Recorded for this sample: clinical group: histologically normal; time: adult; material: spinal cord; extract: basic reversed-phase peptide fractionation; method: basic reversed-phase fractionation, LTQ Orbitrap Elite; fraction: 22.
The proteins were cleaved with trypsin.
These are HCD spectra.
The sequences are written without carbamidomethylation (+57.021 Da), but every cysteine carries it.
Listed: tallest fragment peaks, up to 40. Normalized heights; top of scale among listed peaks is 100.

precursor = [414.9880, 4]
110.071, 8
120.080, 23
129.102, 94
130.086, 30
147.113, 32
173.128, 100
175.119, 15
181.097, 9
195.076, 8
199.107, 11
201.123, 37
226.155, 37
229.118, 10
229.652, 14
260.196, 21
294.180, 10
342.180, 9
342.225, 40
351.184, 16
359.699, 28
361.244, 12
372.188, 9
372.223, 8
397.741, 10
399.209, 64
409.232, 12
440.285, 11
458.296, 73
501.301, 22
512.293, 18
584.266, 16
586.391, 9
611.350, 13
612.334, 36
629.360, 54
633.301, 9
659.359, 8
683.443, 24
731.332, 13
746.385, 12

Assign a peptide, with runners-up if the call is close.
KKCESIVEPKPTLK 99%

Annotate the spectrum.
147.113: y1, 260.196: y2, 361.244: y3, 458.296: y4, 229.652: y4 2+, 586.391: y5, 683.443: y6, 342.225: y6 2+, 129.102: b2 2+, 633.301: b5, 746.385: b6, 130.086: y1-NH3, 440.285: y4-H2O, 397.741: y7-H2O 2+

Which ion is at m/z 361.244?
At m/z 361.244 the ion is y3, which denotes the last 3 residues (TLK), charge 1+.